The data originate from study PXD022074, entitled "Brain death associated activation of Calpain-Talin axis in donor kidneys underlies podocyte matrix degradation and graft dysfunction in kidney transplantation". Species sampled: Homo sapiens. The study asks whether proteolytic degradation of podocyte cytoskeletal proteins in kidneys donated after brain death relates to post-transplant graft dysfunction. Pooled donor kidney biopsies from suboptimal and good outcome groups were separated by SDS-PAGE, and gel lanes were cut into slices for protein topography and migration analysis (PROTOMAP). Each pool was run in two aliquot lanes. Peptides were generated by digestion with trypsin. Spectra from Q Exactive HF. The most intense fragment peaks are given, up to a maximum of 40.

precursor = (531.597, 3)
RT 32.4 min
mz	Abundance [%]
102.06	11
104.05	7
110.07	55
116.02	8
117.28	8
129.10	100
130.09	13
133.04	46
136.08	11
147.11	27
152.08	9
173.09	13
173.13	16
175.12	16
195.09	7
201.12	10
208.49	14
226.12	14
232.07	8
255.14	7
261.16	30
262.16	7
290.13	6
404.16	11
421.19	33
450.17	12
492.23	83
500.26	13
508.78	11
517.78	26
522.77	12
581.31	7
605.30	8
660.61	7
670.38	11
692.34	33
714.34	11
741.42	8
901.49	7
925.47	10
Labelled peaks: y1 +K 147.11 | y2 +N 261.16 | y3 +C[+57.0215] 421.19 | y4 +A 492.23 | y5 +I 605.30 | y6 +S 692.34 | b6 670.38 | b7 +A 741.42 | y1-H2O 129.10 | y1-NH3 130.09 | y3-NH3 404.16 | a2 173.09 | imm E 102.06 | imm C(cam) 133.04
Best candidate: AEKVLEAC[+57.0215]SIAC[+57.0215]NK 99%
Modifications: carbamidomethylation on C8 and carbamidomethylation on C12
Intensity explained: 57%
Protein match: Serine hydroxymethyltransferase, cytosolic (SHMT1, P34896)
Organism: Homo sapiens